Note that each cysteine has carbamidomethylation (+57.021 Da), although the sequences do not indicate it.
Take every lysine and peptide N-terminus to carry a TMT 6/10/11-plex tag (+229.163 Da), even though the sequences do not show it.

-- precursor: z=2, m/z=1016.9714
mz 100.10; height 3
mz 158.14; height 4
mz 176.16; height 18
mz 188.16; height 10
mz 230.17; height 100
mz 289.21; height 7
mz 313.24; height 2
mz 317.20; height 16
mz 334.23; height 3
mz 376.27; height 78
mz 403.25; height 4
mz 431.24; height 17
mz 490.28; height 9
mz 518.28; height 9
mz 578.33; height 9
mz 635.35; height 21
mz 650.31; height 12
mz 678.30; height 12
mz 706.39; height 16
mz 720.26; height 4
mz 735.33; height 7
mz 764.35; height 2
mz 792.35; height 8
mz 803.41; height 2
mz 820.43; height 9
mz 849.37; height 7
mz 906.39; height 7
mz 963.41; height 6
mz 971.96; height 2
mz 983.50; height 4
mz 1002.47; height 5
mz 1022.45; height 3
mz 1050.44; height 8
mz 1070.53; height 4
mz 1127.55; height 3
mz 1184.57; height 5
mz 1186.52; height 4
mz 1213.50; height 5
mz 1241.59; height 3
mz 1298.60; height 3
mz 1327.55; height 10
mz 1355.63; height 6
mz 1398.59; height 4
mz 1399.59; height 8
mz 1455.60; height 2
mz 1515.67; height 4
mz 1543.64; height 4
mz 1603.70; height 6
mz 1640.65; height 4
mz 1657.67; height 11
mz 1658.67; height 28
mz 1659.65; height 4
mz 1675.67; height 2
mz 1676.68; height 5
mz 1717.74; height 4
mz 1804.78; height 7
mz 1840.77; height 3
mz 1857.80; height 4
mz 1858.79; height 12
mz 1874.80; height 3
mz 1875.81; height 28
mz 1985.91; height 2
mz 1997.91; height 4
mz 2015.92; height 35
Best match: SNSCGGGGGSYNAGSDK
Posterior probability: 0.99
Molecular formula: C75[13C]8H131N23[15N]2O32S
Precursor mass error: -1.9 ppm
From protein: Uncharacterized protein (NEMVEDRAFT_v1g243682, A7S917)
Residues: 498-514
Species: Nematostella vectensis
Precursor neutral mass: 2031.928 Da
Residues the ladder does not order: S15-D16
Fragment ions:
- 230.17: tag ion
- 289.21: a1
- 317.20: b1
- 376.27: y1
- 403.25: a2
- 431.24: b2
- 490.28: a3
- 518.28: b3
- 578.33: y3
- 635.35: y4
- 650.31: a4
- 678.30: b4
- 706.39: y5
- 735.33: b5
- 764.35: a6
- 792.35: b6
- 803.41: y6-NH3
- 820.43: y6
- 849.37: b7
- 906.39: b8
- 963.41: b9
- 983.50: y7
- 1022.45: a10
- 1050.44: b10
- 1070.53: y8
- 1127.55: y9
- 1184.57: y10
- 1213.50: b11
- 1241.59: y11
- 1298.60: y12
- 1327.55: b12
- 1355.63: y13
- 1398.59: b13
- 1455.60: b14
- 1515.67: y14
- 1640.65: b16-NH3
- 1657.67: b16

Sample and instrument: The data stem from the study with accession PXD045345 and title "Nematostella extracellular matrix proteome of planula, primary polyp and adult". The sample analysed here came from Nematostella vectensis. Digestion protease: trypsin. Acquisition was done on Q Exactive.